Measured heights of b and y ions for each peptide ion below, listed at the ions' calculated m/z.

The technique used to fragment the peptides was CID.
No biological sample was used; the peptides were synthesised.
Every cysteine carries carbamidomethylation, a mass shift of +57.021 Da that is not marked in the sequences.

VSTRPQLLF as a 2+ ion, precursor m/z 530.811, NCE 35
166.086; 448 y1 / 187.108; 53 b2 / 222.632; 1 b4^2+
271.158; 3 b5^2+ / 279.170; 562 y2 / 288.155; 3 b3
335.188; 13 b6^2+ / 387.237; 1 y6^2+ / 391.730; 563 b7^2+
392.254; 563 y3 / 437.761; 15 y7^2+ / 444.257; 468 b4
448.272; 10000 b8^2+ / 481.277; 40 y8^2+ / 520.313; 8 y4
541.309; 8 b5 / 617.366; 421 y5 / 669.368; 265 b6
773.467; 62 y6 / 782.452; 1283 b7 / 874.515; 231 y7
895.536; 1527 b8 / 961.547; 63 y8

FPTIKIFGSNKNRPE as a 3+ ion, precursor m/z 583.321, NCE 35
201.111; 108 y3^2+ / 245.113; 749 y2 / 245.128; 749 b2
258.132; 37 y4^2+ / 294.181; 163 b5^2+ / 322.180; 221 y5^2+
346.176; 193 b3 / 350.723; 31 b6^2+ / 379.201; 322 y6^2+
401.214; 292 y3 / 422.717; 235 y7^2+ / 424.257; 194 b7^2+
451.228; 489 y8^2+ / 452.768; 270 b8^2+ / 459.260; 326 b4
496.284; 8506 b9^2+ / 515.257; 1757 y4 / 524.762; 1051 y9^2+
553.306; 301 b10^2+ / 587.355; 18 b5 / 617.353; 314 b11^2+
643.352; 683 y5 / 645.352; 2330 y11^2+ / 674.375; 116 b12^2+
700.439; 205 b6 / 701.894; 2586 y12^2+ / 752.418; 10000 y13^2+
752.425; 10000 b13^2+ / 757.395; 2023 y6 / 800.944; 4079 y14^2+
800.952; 4079 b14^2+ / 844.427; 211 y7 / 847.508; 117 b7
901.449; 445 y8 / 904.529; 151 b8 / 991.561; 94 b9
1048.517; 319 y9 / 1105.604; 85 b10 / 1161.601; 142 y10
1289.696; 16 y11

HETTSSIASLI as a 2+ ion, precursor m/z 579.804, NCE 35
245.186; 1580 y2 / 267.109; 45 b2 / 278.622; 141 b5^2+
322.138; 31 b6^2+ / 332.218; 1110 y3 / 368.156; 172 b3
378.680; 292 b7^2+ / 403.255; 5962 y4 / 414.198; 831 b8^2+
457.714; 1320 b9^2+ / 469.204; 818 b4 / 514.256; 8379 b10^2+
516.339; 350 y5 / 556.236; 874 b5 / 603.371; 212 y6
643.268; 343 b6 / 690.403; 495 y7 / 756.352; 10000 b7
791.451; 122 y8 / 827.389; 3926 b8 / 914.421; 3596 b9
1021.541; 15 y10 / 1027.505; 1310 b10

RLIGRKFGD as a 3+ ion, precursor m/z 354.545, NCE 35
134.045; 2898 y1 / 135.600; 120 b2^2+ / 191.066; 1455 y2
192.142; 183 b3^2+ / 220.653; 36 b4^2+ / 233.618; 65 y4^2+
270.192; 3792 b2 / 338.135; 620 y3 / 362.751; 5518 b6^2+
383.277; 959 b3 / 396.722; 1081 y7^2+ / 436.285; 1876 b7^2+
440.298; 1096 b4 / 453.264; 1835 y8^2+ / 464.796; 10000 b8^2+
596.399; 357 b5 / 622.331; 58 y5 / 679.352; 695 y6
724.494; 10 b6 / 792.436; 356 y7 / 871.562; 5 b7
905.520; 35 y8

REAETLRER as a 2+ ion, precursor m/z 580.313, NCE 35
175.119; 5098 y1 / 287.177; 264 y4^2+ / 294.143; 1376 b5^2+
357.188; 3721 b3 / 402.222; 1549 y6^2+ / 460.263; 1091 y3
486.231; 5859 b4 / 493.257; 1334 b8^2+ / 502.262; 10000 y8^2+
573.347; 725 y4 / 587.278; 3132 b5 / 674.394; 8750 y5
803.437; 2194 y6 / 856.464; 693 b7 / 874.474; 1069 y7
985.506; 9385 b8 / 1003.517; 5498 y8

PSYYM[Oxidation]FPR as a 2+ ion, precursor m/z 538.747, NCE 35
175.119; 255 y1 / 185.092; 2224 b2 / 272.172; 1394 y2
348.155; 1055 b3 / 365.173; 84 y5^2+ / 419.240; 2213 y3
446.705; 1080 y6^2+ / 490.221; 408 y7^2+ / 511.219; 884 b4
566.276; 3215 y4 / 658.254; 914 b5 / 729.339; 6934 y5
805.323; 762 b6 / 892.402; 10000 y6 / 902.375; 213 b7
979.434; 6265 y7

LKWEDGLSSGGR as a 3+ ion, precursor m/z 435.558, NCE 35
145.085; 38 y3^2+ / 175.119; 540 y1 / 188.601; 699 y4^2+
214.636; 378 b3^2+ / 232.117; 3994 y5^2+ / 232.140; 3994 y2
242.186; 1110 b2 / 288.659; 207 y6^2+ / 289.162; 4707 y3
317.169; 241 y7^2+ / 336.671; 314 b5^2+ / 374.683; 391 y8^2+
376.194; 5210 y4 / 421.724; 4851 b7^2+ / 428.266; 468 b3
439.204; 23 y9^2+ / 463.226; 10000 y5 / 465.240; 1956 b8^2+
508.756; 1431 b9^2+ / 532.244; 1388 y10^2+ / 537.267; 318 b10^2+
557.308; 588 b4 / 565.777; 39 b11^2+ / 576.310; 173 y6
596.291; 376 y11^2+ / 633.331; 157 y7 / 672.335; 625 b5
729.357; 1025 b6 / 748.358; 27 y8 / 842.441; 2229 b7
929.473; 251 b8

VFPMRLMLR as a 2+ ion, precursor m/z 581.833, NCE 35
175.119; 2710 y1 / 247.144; 1375 b2 / 288.203; 1368 y2
316.173; 257 b5^2+ / 344.197; 560 b3 / 344.718; 560 y5^2+
372.715; 605 b6^2+ / 410.238; 547 y6^2+ / 419.243; 714 y3
458.765; 10000 y7^2+ / 475.237; 798 b4 / 494.777; 1365 b8^2+
532.299; 7378 y8^2+ / 532.328; 7378 y4 / 631.338; 1146 b5
688.429; 955 y5 / 744.423; 513 b6 / 819.469; 437 y6
875.463; 1849 b7 / 916.522; 2935 y7 / 988.547; 7734 b8
1063.590; 13 y8

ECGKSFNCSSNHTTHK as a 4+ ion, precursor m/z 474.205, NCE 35
147.113; 35 y1 / 238.102; 67 b4^2+ / 246.461; 21 y6^3+
275.472; 42 y7^3+ / 284.172; 22 y2 / 290.081; 64 b2
304.483; 59 y8^3+ / 312.167; 37 y5^2+ / 347.102; 56 b3
357.826; 370 y9^3+ / 369.188; 38 y6^2+ / 385.219; 79 y3
395.840; 608 y10^3+ / 412.174; 501 b7^2+ / 412.704; 667 y7^2+
444.863; 238 y11^3+ / 456.220; 2676 y8^2+ / 473.874; 29 y12^3+
475.197; 21 b4 / 486.267; 104 y4 / 492.189; 84 b8^2+
516.572; 728 y13^3+ / 535.705; 10000 b9^2+ / 536.235; 10000 y9^2+
562.229; 106 b5 / 579.221; 50 b10^2+ / 583.235; 613 b15^3+
588.923; 114 y15^3+ / 593.257; 1986 y10^2+ / 623.326; 31 y5
666.791; 100 y11^2+ / 704.772; 27 b12^2+ / 709.297; 8 b6
710.307; 172 y12^2+ / 755.296; 7 b13^2+ / 774.355; 7 y13^2+
823.340; 3 b7 / 824.401; 25 y7 / 874.349; 15 b15^2+
911.433; 5 y8

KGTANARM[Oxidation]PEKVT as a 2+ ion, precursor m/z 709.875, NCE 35
219.134; 23 y2 / 347.229; 249 y3 / 358.208; 82 b4
423.716; 33 b8^2+ / 472.243; 157 b9^2+ / 472.251; 157 b5
476.271; 39 y4 / 531.274; 40 y9^2+ / 536.764; 856 b10^2+
543.289; 102 b6 / 573.324; 416 y5 / 600.811; 5220 b11^2+
617.316; 467 y11^2+ / 645.827; 2578 y12^2+ / 650.346; 10000 b12^2+
699.390; 259 b7 / 720.360; 115 y6 / 846.425; 717 b8
876.461; 235 y7 / 943.478; 17 b9 / 947.498; 269 y8
1061.541; 243 y9 / 1072.520; 614 b10 / 1132.578; 37 y10
1200.615; 68 b11 / 1233.626; 16 y11 / 1290.647; 145 y12

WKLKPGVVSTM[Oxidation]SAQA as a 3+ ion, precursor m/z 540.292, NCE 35
158.094; 1 b2^2+ / 218.114; 699 y2 / 278.684; 10 b4^2+
289.151; 40 y3 / 315.182; 41 b2 / 327.210; 19 b5^2+
376.183; 84 y4 / 405.255; 92 b7^2+ / 428.266; 56 b3
454.789; 189 b8^2+ / 498.305; 173 b9^2+ / 523.218; 220 y5
548.829; 44 b10^2+ / 556.361; 33 b4 / 596.306; 57 y12^2+
622.347; 1453 b11^2+ / 624.266; 107 y6 / 652.848; 92 y13^2+
653.413; 92 b5 / 665.863; 2214 b12^2+ / 701.382; 10000 b13^2+
710.435; 50 b6 / 711.298; 48 y7 / 716.895; 135 y14^2+
765.411; 3176 b14^2+ / 809.503; 33 b7 / 810.366; 59 y8
908.572; 14 b8 / 909.435; 10 y9 / 966.456; 8 y10
1096.651; 2 b10 / 1243.687; 3 b11

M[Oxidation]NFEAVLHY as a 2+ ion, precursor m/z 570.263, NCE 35
182.081; 537 y1 / 262.086; 3640 b2 / 266.150; 11 y4^2+
319.140; 3633 y2 / 366.190; 52 y6^2+ / 409.154; 6318 b3
432.224; 5186 y3 / 479.726; 10000 b8^2+ / 496.745; 91 y8^2+
531.293; 5347 y4 / 538.197; 7437 b4 / 602.330; 6709 y5
609.234; 1743 b5 / 708.302; 1718 b6 / 731.372; 9844 y6
821.386; 1692 b7 / 878.441; 7129 y7 / 958.445; 580 b8
992.484; 630 y8